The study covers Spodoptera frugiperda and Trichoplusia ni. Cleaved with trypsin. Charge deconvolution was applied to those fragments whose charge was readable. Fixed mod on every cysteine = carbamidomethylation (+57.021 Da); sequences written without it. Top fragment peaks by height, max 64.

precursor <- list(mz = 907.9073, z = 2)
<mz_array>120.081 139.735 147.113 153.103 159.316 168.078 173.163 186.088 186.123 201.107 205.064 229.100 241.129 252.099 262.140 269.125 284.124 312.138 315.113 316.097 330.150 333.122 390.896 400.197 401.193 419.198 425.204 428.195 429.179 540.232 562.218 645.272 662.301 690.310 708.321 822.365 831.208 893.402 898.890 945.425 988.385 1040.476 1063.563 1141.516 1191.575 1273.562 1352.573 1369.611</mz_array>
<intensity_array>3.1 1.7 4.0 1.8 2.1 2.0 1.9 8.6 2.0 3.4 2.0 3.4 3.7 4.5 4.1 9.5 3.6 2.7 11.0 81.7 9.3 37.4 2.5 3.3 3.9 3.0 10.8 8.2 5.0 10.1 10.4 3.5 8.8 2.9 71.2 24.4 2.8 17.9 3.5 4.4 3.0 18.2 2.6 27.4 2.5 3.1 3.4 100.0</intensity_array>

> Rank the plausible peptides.
1. QGM(ox)LPMTFANPADYDK [0.99]

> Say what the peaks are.
120.081 immonium F, 147.113 y1, 168.078 b2-H2O, 186.088 b2, 201.107 int. PM-CO, 205.064 int. GM(ox), 229.100 int. PM, 262.140 y2, 269.125 b3-CH4SO, 284.124 int. PAD, 312.138 int. PMT-H2O, 315.113 b3-H2O, 316.097 b3-NH3, 330.150 int. PMT, 333.122 b3, 425.204 y3, 428.195 b4-H2O, 429.179 b4-NH3, 540.232 y4, 562.218 int. PADYD, 662.301 int. PMTFAN, 690.310 y6-H2O, 708.321 y6, 822.365 y7, 893.402 y8, 1040.476 y9, 1141.516 y10, 1369.611 y12

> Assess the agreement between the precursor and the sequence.
The calculated m/z equals 907.9080; accordingly, the error equals -0.8 ppm.

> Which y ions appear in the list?
y1, y2, y3, y4, y6, y7, y8, y9, y10 and y12.